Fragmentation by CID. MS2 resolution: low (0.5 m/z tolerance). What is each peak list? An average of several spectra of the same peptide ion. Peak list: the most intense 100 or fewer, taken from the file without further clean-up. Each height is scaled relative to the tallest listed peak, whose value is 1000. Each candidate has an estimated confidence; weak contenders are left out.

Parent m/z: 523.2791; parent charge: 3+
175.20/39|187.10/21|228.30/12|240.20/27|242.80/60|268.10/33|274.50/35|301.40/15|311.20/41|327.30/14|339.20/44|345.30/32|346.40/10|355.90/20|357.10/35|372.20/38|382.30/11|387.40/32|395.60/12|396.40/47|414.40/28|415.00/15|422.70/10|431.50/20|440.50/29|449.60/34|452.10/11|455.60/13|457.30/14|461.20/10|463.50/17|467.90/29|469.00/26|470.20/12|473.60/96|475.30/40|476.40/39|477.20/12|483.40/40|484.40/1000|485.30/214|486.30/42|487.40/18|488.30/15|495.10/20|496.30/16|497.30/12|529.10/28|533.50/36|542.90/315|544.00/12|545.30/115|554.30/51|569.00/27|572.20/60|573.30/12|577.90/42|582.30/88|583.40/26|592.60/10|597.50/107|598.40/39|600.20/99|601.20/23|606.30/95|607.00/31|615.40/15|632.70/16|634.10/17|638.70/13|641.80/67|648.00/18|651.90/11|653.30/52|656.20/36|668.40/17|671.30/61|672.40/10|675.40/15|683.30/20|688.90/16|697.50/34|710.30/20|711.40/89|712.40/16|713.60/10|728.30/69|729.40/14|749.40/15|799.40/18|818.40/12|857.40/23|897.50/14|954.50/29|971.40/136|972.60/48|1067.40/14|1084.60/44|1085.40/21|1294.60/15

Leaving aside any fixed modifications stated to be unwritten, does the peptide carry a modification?
None.

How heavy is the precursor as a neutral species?
Applying (m/z − 1.00728) × 3 yields 1566.815 Da.

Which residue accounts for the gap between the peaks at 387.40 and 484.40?
They sit 97.00 apart, and that matches proline (P) (residue mass 97.05).

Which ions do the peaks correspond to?
y4 484.40
b11++ 542.90
y4 13C 485.30
b10 971.40
y5 or y11-H2O++ 597.50
b6 600.20
y11++ 606.30
y6 711.40
b6-H2O or b12-H2O++ 582.30
b8 728.30
y12++ 641.80
b7 671.30
y4++ 242.80
b7-H2O 653.30
b10 13C 972.60
b4-H2O 339.20
b11 1084.60
y10++ 577.90
y1 175.20
b4 357.10
b14++ 697.50
b3-H2O 268.10
y3 387.40
b6 13C 601.20
b9 857.40
b11 13C 1085.40
b2 187.10
y6 13C 712.40
b8 13C 729.40
b7 13C 672.40

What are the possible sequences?
EGVAGWAGENLPLVR (prob. 99%)

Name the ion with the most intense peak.
For m/z 484.40, the assignment is y4: the last 4 residues (PLVR), charge 1+.